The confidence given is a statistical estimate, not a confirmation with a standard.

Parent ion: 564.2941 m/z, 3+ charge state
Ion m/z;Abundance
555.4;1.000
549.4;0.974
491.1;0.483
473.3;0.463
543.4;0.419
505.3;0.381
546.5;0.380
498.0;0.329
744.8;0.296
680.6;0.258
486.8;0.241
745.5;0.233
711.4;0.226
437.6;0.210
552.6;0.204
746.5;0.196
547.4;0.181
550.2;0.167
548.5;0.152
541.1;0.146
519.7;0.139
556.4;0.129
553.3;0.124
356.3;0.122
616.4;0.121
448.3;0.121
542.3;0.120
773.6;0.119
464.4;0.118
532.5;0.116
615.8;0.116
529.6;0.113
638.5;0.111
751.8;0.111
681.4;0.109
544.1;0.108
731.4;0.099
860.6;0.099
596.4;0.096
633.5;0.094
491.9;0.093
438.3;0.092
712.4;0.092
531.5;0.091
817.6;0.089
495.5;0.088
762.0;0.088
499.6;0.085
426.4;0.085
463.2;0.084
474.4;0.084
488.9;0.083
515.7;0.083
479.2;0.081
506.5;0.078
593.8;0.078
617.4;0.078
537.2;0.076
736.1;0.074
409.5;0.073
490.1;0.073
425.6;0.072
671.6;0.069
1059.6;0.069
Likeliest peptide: TSNRHDYALKPFGK[Carbamidomethyl] (0.35); else TSNRHDYALK[Carbamidomethyl]PFGK (0.25); else something else (0.40)
The fragments leave the site open.
Interpreted peaks (top candidate):
491.1: y(8)++
473.3: b(8)++
505.3: y(4)
711.4: b(6)
437.6: b(7)++
356.3: b(6)++
596.4: b(5)
633.5: y(5) or b(11)-H2O++
712.4: b(6) 13C
817.6: y(7)
506.5: y(4) 13C
593.8: b(10)++
409.5: y(7)++

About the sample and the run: Organism of origin: Staphylococcus aureus subsp. aureus str. Newman. The sample: strain: Newman; material: cells; medium: chemically defined medium without methionine; treatment: methionine addition after methionine deprivation; dose: 10 mM methionine; time: 60 min after methionine addition; method: Orbitrap Elite, label-free. Proteins were cut into peptides with trypsin. Dissociation method: CID. Fragment masses are of low resolution, good to about 0.5 m/z.